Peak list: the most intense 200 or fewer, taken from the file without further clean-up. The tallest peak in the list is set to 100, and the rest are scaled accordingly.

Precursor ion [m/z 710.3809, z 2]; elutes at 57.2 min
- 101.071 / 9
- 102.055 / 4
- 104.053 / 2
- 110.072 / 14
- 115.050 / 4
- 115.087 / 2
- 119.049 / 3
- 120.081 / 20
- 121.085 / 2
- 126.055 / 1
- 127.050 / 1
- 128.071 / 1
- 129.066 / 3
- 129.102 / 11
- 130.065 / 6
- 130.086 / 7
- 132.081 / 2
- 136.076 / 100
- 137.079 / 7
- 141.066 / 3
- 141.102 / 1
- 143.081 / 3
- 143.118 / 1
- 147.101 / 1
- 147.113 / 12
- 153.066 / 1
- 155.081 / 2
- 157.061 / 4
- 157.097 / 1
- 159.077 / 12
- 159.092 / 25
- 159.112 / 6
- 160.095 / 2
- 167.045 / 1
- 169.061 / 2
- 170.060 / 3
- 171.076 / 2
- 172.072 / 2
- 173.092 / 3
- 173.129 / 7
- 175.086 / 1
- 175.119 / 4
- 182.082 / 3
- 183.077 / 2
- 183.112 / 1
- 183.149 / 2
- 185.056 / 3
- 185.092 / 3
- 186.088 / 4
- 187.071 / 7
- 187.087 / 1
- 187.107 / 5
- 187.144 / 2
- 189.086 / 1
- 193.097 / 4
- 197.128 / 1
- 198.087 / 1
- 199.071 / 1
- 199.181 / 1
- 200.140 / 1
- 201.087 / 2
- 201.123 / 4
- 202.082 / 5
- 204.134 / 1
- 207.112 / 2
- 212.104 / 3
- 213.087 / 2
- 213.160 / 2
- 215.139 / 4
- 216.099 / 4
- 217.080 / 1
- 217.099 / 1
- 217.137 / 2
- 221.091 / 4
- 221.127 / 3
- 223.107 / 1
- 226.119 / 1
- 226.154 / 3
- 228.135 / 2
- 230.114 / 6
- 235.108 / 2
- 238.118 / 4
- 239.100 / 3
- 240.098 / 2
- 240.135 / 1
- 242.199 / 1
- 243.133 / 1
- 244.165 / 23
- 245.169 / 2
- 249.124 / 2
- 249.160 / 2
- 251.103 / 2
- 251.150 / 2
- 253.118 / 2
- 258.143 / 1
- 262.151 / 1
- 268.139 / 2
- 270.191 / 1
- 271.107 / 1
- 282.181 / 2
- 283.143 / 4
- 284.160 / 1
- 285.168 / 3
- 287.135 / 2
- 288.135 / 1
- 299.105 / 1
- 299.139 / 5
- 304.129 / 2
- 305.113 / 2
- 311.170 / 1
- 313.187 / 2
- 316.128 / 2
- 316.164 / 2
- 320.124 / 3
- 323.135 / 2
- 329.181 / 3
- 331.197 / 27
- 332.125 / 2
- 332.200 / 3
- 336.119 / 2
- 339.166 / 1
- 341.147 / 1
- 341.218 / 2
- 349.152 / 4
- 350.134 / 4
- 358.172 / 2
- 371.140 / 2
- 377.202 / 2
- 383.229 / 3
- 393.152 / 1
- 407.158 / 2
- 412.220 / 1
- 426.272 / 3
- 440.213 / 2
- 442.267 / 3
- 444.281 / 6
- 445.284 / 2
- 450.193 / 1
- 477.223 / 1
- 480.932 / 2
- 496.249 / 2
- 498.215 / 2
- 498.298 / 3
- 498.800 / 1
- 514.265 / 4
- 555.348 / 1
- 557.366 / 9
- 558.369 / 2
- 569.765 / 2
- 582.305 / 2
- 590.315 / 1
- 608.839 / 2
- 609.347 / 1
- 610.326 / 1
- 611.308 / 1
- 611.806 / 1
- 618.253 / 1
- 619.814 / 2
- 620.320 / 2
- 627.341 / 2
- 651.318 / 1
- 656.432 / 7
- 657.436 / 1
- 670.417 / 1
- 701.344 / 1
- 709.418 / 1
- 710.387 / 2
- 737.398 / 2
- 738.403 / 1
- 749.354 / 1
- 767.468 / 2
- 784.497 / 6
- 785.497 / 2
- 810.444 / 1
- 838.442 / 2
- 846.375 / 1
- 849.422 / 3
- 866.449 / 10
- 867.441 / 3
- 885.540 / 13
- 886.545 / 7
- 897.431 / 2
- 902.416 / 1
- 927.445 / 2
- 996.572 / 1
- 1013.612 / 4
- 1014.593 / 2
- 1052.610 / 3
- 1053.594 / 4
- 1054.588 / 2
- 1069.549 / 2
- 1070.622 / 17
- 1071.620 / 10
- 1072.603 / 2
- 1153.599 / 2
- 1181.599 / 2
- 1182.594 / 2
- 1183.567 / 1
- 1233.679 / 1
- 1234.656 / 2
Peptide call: DAYGQTQVLLSPK
Estimated probability: 99%
Calculated mass: 1418.7405 Da
Precursor error: +4.7 ppm
Matched intensity: 54%
Cleavages seen: 11 of 12
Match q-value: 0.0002
Organism: Drosophila melanogaster
Order taken from the database: D1-A2
Fragment ions: Y immonium = 136.076 | y_3+ = 331.197 | y_2+ = 244.165 | y_10+ = 1070.622 | y_8+ = 885.540 | y_1+ = 147.113 | a_2+ = 159.077 | y_1-H2O+ = 129.102 | y_10+ 13C = 1071.620 | y_5+ = 557.366 | Q immonium = 101.071 | b_2+ = 187.071 | internal-LS-CO = 173.129 | y_1-NH3+ = 130.086 | y_8+ 13C = 886.545 | Y immonium 13C = 137.079 | y_6+ = 656.432 | y_4+ = 444.281 | y_7+ = 784.497 | internal-QT = 230.114 | internal-YGQ = 349.152 | internal-LS = 201.123 | internal-YG = 221.091 | y_10-NH3+ = 1053.594 | b_3+ = 350.134 | internal-YG-CO = 193.097 | internal-GQ = 186.088 | y_3+ 13C = 332.200 | internal-TQV = 329.181 | y_2-H2O+ = 226.154 | internal-QT-H2O = 212.104 | internal-SP = 185.092 | y_9-H2O++ = 498.298 | internal-TQVL = 442.267 | y_4-H2O+ = 426.272 | y_10-H2O+ = 1052.610 | internal-AY-CO = 207.112 | b_3-H2O+ = 332.125 | b_4+ = 407.158 | y_7+ 13C = 785.497 | b_2-H2O+ = 169.061 | y_7-NH3+ = 767.468 | internal-QV = 228.135 | y_2+ 13C = 245.169 | internal-QVL = 341.218 | y_3-H2O+ = 313.187 | internal-AY = 235.108 | y_5+ 13C = 558.369 | internal-VL = 213.160 | internal-QTQ = 358.172 | internal-GQT = 287.135 | y_4+ 13C = 445.284 | internal-LS-H2O = 183.112 | internal-SP-CO = 157.097 | y_6+ 13C = 657.436 | y_11+ = 1233.679 | y_9-NH3+ = 996.572 | internal-TQV-H2O = 311.170 | internal-QV-CO = 200.140 | b_6-H2O+ = 618.253 | y_9-H2O++ 13C = 498.800

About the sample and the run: The biological source of the sample is Drosophila melanogaster. Enzymatic digestion was performed using trypsin. Acquisition: HCD on Q Exactive.